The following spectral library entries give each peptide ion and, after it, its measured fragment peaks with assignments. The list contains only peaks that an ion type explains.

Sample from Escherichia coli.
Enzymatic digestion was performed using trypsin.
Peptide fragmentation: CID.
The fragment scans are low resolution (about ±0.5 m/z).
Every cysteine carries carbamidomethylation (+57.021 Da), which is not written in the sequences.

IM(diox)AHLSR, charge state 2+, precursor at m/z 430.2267
1. 157.09=49 y1-H2O
2. 175.04=48 y1
3. 249.08=91 a2
4. 262.11=130 y2
5. 277.11=213 b2
6. 292.18=86 y5++
7. 348.09=67 b3
8. 373.67=457 y6++
9. 375.21=195 y3
10. 376.24=68 y3 M+1
11. 421.03=999 precursor-H2O++
12. 485.14=79 b4
13. 512.20=199 y4
14. 583.19=607 y5
15. 584.20=145 y5 M+1
16. 598.12=113 b5
17. 746.25=125 y6
18. 747.28=58 y6 M+1
Confidence: 90%

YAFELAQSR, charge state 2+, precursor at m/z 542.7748
1. 207.11=118 a2
2. 235.06=352 b2
3. 262.07=129 y2
4. 382.10=113 b3
5. 390.10=392 y3
6. 425.55=575 y7++
7. 461.09=832 y4
8. 462.04=189 y4 M+1
9. 511.03=372 b4
10. 512.13=128 b4 M+1
11. 533.65=999 precursor-H2O++
12. 574.21=426 y5
13. 575.22=115 y5 M+1
14. 624.23=371 b5
15. 625.27=102 b5 M+1
16. 695.27=247 b6
17. 703.22=421 y6
18. 823.31=201 b7
19. 850.34=832 y7
20. 851.33=413 y7 M+1
21. 910.37=102 b8
Confidence: 99%